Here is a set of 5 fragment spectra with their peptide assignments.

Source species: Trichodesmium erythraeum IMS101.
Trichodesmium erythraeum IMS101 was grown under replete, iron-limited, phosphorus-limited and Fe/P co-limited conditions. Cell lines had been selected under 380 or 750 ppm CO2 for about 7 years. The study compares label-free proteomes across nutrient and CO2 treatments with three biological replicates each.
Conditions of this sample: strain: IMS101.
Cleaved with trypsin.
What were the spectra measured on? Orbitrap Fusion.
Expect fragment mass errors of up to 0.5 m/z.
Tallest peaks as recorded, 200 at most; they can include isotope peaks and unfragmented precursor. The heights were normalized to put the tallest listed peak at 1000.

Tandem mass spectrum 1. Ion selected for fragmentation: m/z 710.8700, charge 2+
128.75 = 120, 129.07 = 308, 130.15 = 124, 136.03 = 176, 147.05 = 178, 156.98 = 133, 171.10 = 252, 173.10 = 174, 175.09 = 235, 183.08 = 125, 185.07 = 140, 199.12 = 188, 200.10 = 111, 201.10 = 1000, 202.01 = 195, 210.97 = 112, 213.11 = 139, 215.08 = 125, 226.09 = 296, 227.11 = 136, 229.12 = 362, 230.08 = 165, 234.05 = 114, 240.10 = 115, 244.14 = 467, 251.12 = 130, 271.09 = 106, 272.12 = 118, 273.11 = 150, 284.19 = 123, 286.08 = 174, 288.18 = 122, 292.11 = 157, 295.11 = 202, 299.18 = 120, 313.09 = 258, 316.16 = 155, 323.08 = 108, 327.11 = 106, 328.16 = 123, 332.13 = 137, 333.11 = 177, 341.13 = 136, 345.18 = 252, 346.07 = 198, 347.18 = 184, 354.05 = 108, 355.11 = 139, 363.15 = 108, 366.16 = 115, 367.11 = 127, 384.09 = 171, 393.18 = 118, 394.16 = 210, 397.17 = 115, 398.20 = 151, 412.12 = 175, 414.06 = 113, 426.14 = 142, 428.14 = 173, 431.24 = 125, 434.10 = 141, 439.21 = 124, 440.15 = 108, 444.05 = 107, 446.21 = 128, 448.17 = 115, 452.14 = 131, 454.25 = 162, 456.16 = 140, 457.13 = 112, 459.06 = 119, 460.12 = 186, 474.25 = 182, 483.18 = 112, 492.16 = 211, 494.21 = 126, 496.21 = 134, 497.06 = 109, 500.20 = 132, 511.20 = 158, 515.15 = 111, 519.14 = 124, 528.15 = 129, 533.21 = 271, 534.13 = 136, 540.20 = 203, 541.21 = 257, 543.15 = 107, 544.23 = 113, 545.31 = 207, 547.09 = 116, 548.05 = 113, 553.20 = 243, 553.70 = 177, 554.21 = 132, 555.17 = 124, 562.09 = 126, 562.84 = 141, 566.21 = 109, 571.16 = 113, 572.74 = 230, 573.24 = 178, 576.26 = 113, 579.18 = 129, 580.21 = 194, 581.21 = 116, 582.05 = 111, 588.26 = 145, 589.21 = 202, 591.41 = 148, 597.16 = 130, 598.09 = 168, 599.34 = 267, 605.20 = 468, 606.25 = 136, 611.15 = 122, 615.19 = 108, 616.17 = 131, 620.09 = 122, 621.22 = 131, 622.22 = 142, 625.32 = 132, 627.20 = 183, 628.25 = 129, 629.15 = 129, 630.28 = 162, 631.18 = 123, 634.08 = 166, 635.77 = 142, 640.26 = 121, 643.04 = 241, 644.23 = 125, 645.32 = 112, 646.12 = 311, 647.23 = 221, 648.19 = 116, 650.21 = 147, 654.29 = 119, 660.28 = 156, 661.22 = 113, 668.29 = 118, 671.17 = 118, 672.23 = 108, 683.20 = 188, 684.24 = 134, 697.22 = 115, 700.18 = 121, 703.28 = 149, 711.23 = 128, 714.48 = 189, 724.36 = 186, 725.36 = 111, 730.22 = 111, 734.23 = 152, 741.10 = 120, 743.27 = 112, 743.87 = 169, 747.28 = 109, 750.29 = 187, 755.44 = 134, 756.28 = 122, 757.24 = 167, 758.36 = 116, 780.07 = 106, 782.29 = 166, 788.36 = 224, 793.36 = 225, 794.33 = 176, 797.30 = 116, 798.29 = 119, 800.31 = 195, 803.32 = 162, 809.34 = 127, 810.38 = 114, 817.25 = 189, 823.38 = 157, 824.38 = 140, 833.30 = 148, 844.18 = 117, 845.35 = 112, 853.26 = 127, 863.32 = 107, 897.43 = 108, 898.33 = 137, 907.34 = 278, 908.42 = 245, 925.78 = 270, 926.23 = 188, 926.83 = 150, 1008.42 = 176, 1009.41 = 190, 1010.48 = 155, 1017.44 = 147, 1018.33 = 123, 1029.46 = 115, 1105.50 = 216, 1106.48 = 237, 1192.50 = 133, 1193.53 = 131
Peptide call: DISPTNFISTTPK 0.99
Mods: none
Order taken from the database: D1-I2
Fragment annotation: 201.10 = a2, 244.14 = y2, 229.12 = b2, 646.12 = y6, 129.07 = y1-18, 226.09 = y2-18, 907.34 = y8, 533.21 = y5, 345.18 = y3, 793.36 = y7, 1105.50 = y10, 147.05 = y1, 1008.42 = y9, 757.24 = b7-18, 316.16 = b3, 496.21 = b5-18, 1192.50 = y11, 446.21 = y4, 611.15 = b6-17

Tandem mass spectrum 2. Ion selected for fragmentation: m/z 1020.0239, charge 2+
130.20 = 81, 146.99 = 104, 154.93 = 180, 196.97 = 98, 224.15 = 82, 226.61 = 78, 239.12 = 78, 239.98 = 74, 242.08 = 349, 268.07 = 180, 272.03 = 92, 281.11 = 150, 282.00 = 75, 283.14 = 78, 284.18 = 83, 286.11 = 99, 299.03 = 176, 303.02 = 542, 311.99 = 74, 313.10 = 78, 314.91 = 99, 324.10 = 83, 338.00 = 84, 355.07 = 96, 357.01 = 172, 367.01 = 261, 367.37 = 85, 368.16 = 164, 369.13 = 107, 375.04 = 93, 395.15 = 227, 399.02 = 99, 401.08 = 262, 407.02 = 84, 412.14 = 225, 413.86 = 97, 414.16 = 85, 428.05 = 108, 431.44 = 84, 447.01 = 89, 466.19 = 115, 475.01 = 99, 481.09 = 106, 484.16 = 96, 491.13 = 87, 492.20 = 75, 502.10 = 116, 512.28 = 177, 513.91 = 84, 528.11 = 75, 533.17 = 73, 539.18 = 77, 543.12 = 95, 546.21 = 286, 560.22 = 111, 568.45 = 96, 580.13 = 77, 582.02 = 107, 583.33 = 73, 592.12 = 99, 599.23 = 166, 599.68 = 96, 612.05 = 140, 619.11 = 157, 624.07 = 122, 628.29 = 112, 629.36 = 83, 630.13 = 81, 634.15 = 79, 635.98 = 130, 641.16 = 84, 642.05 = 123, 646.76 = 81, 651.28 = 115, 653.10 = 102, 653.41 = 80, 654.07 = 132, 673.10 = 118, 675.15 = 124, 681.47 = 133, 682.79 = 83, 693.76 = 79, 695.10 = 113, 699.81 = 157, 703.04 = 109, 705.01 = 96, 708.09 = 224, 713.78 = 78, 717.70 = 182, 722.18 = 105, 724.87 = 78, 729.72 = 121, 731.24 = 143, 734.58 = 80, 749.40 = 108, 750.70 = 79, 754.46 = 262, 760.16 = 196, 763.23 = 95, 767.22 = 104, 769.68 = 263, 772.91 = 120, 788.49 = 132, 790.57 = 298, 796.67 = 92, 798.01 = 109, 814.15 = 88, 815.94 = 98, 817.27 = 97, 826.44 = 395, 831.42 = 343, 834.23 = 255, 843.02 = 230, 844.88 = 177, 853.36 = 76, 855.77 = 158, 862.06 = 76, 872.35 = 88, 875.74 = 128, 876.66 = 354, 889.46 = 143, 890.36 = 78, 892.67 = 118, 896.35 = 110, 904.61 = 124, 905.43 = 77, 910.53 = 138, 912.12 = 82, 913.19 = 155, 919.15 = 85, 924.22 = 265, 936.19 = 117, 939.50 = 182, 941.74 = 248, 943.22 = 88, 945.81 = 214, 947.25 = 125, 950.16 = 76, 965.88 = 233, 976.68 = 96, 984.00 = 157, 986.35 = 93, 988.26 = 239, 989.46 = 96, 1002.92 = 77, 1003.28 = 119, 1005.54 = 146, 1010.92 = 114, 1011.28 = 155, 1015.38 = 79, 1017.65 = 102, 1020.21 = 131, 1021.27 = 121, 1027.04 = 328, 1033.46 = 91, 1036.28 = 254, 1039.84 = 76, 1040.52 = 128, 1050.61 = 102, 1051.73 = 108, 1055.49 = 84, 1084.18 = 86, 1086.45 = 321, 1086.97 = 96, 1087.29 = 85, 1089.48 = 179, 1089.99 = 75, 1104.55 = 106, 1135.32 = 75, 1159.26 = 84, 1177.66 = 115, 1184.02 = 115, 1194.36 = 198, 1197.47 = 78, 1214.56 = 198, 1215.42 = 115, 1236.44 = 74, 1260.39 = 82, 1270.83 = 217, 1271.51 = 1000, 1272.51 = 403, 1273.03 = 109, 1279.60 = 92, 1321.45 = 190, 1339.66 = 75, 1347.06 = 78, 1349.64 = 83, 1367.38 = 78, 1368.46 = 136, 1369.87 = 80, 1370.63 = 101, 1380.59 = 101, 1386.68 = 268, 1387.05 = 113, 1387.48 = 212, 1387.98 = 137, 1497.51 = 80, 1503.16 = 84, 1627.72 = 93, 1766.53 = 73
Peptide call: QIGLIQDGPEVTIEAGDQR 0.95
Mods: none
Order taken from the database: Q1-I2, I5-Q6, P9-V11, T12-I13, A15-D17, Q18-R19
Fragment annotation: 1271.51 = y12, 303.02 = y2, 1272.51 = y12 M+1, 242.08 = b2, 546.21 = y5, 1386.68 = y13, 401.08 = y3-17, 395.15 = b4-17, 412.14 = b4, 1214.56 = y11, 299.03 = b3, 281.11 = b3-18, 889.46 = y8, 675.15 = y6, 1215.42 = y11 M+1, 1010.92 = parent-18^2, 1627.72 = y15, 1033.46 = b10-18, 872.35 = y8-17, 653.41 = b6, 1497.51 = y14-17, 693.76 = y13^2, 890.36 = y8 M+1, 1197.47 = y11-17, 528.11 = y5-18

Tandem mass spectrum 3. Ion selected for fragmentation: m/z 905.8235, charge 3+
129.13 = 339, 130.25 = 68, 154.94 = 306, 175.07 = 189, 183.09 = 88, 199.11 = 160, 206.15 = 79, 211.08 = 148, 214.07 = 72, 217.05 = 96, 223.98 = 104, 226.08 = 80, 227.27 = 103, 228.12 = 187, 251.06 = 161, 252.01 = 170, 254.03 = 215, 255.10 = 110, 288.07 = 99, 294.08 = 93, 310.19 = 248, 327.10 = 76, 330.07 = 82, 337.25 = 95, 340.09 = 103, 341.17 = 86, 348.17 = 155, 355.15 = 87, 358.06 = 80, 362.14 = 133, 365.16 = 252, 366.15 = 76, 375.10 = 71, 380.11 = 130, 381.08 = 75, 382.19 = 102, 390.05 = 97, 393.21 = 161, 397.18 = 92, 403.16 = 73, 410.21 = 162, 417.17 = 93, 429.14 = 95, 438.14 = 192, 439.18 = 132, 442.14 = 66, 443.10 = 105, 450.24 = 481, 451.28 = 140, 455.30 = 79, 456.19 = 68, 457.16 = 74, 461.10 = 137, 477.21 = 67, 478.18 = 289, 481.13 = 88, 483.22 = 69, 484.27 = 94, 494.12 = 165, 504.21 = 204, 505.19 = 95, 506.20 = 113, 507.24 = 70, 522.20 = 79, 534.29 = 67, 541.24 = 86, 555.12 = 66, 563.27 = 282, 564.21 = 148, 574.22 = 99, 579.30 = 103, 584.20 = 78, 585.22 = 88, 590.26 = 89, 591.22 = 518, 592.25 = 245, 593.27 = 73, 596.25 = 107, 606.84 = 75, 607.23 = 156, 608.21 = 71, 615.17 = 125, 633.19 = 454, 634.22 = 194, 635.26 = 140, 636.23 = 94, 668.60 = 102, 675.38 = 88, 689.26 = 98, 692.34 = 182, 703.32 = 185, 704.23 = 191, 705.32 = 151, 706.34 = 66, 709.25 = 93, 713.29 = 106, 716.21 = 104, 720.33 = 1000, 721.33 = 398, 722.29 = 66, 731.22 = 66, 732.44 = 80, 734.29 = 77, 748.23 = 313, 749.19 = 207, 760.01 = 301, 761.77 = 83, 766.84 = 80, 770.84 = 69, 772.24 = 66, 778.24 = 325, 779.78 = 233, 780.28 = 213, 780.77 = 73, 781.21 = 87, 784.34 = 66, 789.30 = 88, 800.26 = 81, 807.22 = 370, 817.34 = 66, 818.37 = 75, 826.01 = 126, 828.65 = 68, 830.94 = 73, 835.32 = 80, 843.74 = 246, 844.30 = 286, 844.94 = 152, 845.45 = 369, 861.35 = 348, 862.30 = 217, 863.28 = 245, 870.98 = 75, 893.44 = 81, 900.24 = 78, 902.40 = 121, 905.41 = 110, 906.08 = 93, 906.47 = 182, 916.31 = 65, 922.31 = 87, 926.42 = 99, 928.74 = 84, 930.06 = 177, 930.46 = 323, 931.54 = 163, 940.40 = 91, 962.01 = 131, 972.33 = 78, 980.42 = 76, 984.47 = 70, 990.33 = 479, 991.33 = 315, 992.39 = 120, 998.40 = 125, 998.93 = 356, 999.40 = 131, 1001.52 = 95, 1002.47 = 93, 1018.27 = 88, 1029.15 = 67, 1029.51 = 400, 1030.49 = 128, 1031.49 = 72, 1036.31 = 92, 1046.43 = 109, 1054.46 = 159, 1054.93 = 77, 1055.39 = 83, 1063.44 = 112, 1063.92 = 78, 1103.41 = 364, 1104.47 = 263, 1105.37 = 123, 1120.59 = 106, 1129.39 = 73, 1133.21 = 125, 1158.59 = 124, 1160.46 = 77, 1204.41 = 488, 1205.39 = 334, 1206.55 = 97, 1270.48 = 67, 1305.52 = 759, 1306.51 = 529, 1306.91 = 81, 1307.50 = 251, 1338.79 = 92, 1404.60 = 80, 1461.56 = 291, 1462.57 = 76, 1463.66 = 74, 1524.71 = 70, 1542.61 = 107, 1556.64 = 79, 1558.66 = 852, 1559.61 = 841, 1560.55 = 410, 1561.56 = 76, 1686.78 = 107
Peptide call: LLNHLEPLVKPGVTTLELDEEAER 0.99
Mods: none
Order taken from the database: L1-H4, A22-E23
Fragment annotation: 720.33 = b6, 1558.66 = y14, 1559.61 = y14 M+1, 1305.52 = y11, 1306.51 = y11 M+1, 591.22 = b5, 1204.41 = y10, 450.24 = a4, 990.33 = y8, 633.19 = y5, 1029.51 = b9, 721.33 = b6 M+1, 807.22 = b15^2, 1103.41 = y9, 998.93 = y18^2, 861.35 = y7, 1205.39 = y10 M+1, 930.46 = b8, 991.33 = y8 M+1, 748.23 = y6, 1461.56 = y13, 478.18 = b4, 1104.47 = y9 M+1, 843.74 = y15^2, 592.25 = b5 M+1, 779.78 = y14^2, 862.30 = y7 M+1, 504.21 = y4, 634.22 = y5 M+1, 175.07 = y1, 692.34 = a6, 931.54 = b8 M+1, 199.11 = a2, 1030.49 = b9 M+1, 615.17 = y5-18, 1063.44 = y19^2, 1686.78 = y15, 579.30 = b10^2, 574.22 = b5-17, 1001.52 = a9, 893.44 = y16^2, 1404.60 = y12, 358.06 = y3-17, 972.33 = y8-18, 1462.57 = y13 M+1, 375.10 = y3, 984.47 = b18^2, 770.84 = y14-18^2, 817.34 = b7

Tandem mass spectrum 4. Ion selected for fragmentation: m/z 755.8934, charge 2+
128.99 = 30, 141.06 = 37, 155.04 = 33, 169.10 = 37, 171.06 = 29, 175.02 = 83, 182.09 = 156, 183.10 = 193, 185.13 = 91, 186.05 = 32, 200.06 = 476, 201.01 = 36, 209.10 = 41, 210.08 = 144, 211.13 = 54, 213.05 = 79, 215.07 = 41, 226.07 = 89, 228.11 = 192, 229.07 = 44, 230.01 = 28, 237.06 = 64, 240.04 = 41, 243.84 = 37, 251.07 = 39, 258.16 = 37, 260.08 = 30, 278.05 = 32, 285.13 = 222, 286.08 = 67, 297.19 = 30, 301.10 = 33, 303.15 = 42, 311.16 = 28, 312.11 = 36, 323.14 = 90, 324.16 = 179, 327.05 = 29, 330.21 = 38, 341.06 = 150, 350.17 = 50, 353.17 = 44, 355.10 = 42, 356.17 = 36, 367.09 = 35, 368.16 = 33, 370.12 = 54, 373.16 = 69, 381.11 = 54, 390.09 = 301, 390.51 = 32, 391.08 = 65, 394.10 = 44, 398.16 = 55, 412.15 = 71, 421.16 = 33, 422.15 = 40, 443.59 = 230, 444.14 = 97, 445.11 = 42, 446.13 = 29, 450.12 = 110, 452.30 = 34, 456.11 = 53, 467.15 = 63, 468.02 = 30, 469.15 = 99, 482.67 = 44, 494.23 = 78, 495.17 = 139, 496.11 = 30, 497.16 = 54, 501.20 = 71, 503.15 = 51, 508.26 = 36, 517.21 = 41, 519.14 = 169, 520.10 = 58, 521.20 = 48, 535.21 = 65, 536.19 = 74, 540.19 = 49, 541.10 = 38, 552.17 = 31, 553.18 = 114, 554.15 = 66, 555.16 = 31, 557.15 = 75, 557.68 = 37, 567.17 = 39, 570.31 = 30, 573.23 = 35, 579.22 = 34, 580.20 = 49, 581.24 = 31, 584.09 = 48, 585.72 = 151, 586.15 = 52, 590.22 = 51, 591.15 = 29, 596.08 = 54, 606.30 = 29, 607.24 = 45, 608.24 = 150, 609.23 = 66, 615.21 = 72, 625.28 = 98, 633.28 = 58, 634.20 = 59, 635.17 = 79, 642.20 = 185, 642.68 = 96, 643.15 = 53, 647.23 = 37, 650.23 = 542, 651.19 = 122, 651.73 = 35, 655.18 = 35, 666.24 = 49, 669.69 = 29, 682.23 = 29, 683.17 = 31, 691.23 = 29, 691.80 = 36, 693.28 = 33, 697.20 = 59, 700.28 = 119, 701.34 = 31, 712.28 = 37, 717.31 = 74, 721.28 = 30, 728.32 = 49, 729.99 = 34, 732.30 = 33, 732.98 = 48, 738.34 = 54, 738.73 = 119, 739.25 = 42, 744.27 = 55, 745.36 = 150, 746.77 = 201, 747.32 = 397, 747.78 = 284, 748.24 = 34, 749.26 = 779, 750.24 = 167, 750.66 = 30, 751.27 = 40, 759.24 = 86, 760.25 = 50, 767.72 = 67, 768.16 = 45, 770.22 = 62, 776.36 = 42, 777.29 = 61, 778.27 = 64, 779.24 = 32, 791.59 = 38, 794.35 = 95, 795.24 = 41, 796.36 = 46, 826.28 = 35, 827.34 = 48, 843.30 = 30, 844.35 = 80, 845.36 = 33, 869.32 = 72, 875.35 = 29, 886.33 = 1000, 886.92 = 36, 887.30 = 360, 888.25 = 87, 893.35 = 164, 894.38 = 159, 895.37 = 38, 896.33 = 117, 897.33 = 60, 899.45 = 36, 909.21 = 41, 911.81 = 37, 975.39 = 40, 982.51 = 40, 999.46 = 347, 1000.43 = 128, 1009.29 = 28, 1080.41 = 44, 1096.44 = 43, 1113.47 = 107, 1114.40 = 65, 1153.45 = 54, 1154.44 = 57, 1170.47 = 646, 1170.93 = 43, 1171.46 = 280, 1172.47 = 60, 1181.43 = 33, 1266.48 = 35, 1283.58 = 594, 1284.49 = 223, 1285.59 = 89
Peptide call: QVLGNIHVMESQR 0.99
Mods: none
Order taken from the database: Q1-V2
Fragment annotation: 886.33 = y7, 749.26 = y6, 1170.47 = y10, 1283.58 = y11, 650.23 = y5, 200.06 = a2, 999.46 = y8, 390.09 = y3, 443.59 = y7^2, 1284.49 = y11 M+1, 285.13 = y2-18, 746.77 = parent-18^2, 228.11 = b2, 642.20 = y11^2, 324.16 = b3-17, 519.14 = y4, 750.24 = y6 M+1, 585.72 = y10^2, 341.06 = b3, 608.24 = b6-17, 745.36 = b7-17, 210.08 = b2-18, 495.17 = b5-17, 1000.43 = y8 M+1, 651.19 = y5 M+1, 1113.47 = y9, 625.28 = b6, 323.14 = b3-18, 175.02 = y1, 844.35 = b8-17, 494.23 = b5-18, 869.32 = y7-17, 501.20 = y4-18, 609.23 = b6-17 M+1, 1114.40 = y9 M+1, 520.10 = y4 M+1, 398.16 = b4, 370.12 = a4, 381.11 = b4-17, 607.24 = b6-18, 1096.44 = y9-17, 303.15 = y2, 975.39 = b9-17, 732.30 = y6-17, 845.36 = b8-17 M+1, 496.11 = b5-17 M+1

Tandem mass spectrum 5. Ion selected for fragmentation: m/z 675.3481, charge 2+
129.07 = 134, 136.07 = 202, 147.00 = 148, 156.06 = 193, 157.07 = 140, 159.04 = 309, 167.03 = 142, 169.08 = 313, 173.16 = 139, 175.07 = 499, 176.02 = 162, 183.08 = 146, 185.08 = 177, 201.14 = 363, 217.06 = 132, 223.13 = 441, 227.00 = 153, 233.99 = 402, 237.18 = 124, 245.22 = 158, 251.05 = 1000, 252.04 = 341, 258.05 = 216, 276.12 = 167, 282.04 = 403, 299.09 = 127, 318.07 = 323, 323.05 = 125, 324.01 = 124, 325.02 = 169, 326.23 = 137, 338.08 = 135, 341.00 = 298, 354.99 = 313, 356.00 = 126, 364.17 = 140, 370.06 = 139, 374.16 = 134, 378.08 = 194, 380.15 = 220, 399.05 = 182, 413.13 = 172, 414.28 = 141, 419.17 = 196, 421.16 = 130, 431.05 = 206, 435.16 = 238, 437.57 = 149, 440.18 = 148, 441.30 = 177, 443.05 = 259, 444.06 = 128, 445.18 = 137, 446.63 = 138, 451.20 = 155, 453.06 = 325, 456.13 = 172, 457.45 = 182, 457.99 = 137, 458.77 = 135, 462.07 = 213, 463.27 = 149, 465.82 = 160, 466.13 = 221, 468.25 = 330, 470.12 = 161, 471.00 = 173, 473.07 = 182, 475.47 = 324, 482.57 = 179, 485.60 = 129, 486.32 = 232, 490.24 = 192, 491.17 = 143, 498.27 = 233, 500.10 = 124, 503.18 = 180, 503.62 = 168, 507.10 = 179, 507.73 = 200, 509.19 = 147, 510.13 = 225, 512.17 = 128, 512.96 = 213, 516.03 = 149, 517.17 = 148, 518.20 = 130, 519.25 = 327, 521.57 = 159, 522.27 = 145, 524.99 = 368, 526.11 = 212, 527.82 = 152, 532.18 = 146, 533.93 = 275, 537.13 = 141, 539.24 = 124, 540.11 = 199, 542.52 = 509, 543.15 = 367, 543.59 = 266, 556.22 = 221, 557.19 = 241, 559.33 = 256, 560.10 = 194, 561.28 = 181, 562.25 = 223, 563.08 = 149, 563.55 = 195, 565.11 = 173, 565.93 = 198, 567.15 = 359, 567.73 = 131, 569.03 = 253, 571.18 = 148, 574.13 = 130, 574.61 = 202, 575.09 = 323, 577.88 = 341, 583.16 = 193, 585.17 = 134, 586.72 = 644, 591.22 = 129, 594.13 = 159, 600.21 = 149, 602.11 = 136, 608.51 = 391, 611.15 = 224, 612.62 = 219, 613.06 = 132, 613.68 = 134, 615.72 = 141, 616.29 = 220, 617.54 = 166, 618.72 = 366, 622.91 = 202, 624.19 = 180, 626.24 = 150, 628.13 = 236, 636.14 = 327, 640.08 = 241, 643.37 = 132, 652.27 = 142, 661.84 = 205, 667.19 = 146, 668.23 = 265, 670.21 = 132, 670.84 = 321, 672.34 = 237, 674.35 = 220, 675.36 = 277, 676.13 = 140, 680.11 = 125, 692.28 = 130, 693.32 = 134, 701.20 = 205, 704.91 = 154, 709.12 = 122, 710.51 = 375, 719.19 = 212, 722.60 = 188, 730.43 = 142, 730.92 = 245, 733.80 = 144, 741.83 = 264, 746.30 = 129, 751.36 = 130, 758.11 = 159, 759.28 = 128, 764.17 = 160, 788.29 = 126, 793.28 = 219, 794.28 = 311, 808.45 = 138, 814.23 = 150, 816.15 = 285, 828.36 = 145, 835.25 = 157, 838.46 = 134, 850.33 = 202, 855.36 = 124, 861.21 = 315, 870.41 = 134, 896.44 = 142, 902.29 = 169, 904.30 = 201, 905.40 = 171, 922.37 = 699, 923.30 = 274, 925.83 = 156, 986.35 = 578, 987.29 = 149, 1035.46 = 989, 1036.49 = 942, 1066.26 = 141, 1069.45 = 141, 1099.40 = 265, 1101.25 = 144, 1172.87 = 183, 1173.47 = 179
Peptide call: IHIETSSM[+15.9949]LFR 0.90
Mods: oxidation on M8
Order taken from the database: E4-T5, S6-M8, L9-F10
Fragment annotation: 251.05 = b2, 986.35 = y8, 175.07 = y1, 223.13 = a2, 618.72 = y10^2, 1099.40 = y9, 435.16 = y3, 594.13 = b5, 987.29 = y8 M+1, 364.17 = b3